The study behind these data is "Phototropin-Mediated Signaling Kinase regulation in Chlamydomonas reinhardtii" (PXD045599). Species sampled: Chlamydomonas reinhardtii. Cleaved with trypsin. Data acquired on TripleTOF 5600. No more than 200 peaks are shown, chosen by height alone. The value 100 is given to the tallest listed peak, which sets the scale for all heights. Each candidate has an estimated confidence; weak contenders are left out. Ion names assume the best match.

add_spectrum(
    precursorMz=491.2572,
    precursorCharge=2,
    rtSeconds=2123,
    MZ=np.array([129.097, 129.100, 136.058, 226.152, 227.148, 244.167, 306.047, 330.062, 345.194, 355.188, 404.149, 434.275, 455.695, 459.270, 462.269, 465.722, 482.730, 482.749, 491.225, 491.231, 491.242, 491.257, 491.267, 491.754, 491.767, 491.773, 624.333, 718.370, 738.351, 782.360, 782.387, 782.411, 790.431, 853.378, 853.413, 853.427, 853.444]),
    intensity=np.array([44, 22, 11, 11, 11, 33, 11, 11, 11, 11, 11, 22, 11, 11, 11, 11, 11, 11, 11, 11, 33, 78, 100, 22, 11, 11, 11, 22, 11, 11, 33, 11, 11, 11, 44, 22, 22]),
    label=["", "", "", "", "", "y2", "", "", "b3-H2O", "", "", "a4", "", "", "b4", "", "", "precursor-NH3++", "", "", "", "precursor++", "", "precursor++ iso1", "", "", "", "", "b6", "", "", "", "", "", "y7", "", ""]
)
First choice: KAYVM[Oxidation]EPK (prob. 0.99)
Modifications: oxidation on M5 | Calculated mass: 980.5001 Da | Precursor error: -0.3 ppm | Share of listed intensity explained: 32% | Backbone bonds with an ion: 3 of 7 | Order not fixed by the main ion series: A2-V4, M5-E6, P7-K8